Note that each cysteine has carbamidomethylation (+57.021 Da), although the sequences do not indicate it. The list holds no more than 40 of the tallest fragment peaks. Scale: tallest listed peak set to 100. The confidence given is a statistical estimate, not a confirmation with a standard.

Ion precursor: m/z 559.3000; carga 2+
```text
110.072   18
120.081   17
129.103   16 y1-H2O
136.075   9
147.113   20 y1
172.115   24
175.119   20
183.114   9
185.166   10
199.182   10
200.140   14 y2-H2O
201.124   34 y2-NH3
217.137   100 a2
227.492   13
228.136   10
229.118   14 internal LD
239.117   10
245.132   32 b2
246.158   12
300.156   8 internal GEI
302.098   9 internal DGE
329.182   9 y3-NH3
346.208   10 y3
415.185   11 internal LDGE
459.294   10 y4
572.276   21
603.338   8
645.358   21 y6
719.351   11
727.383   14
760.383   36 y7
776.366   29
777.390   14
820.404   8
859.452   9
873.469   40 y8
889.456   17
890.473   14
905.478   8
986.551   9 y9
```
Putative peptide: MLLDGEIQAK (99%)
Modified residues: none
Elemental formula: C48H84N12O16S
Theoretical neutral mass: 1116.5849 Da
Share of listed intensity explained: 55%
Bond coverage: 7 of 9
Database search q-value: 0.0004
Species: Bos taurus
Stretches of unproven order: G5-E6, Q8-A9

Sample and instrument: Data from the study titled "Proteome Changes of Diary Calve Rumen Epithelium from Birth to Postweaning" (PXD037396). The sample material stems from Bos taurus. Experimental condition: strain: Holstein; material: rumen epithelium. The digest was prepared with trypsin. Spectra from Q Exactive HF, fragmentation method HCD.